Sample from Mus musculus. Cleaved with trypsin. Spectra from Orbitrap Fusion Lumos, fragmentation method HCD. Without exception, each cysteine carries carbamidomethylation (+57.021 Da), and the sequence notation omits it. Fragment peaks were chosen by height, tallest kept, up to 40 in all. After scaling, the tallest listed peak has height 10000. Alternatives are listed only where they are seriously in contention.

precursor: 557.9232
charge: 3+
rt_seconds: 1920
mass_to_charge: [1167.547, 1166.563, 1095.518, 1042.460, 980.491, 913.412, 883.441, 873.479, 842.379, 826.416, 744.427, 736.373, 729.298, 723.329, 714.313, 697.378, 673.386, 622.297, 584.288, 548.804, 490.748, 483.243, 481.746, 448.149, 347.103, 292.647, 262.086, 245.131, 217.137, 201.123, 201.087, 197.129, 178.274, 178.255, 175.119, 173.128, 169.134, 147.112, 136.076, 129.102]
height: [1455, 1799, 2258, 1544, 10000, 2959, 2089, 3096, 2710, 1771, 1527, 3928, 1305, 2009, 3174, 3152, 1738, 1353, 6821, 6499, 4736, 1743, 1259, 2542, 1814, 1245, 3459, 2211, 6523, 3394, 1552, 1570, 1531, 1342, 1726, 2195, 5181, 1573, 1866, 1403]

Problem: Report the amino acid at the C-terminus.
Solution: Arginine, written R.

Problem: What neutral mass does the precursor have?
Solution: The expression (m/z − 1.00728) × 3 evaluates to 1670.748 Da.

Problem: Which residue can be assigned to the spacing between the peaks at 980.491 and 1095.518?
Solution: Subtraction gives 115.027, which matches the residue mass of aspartate (D) (115.027).

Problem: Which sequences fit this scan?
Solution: {"IMTCADPGEITNGHR": 0.99}

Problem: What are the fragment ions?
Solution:
175.119 → y1
217.137 → a2
245.131 → b2
262.086 → int(TC)
292.647 → y5(2+)
347.103 → int(CAD)
448.149 → int(TCAD)
481.746 → y9-H2O(2+)
483.243 → y4
490.748 → y9(2+)
584.288 → y5
697.378 → y6
714.313 → y13(2+)
826.416 → y7
883.441 → y8
980.491 → y9
1095.518 → y10
1166.563 → y11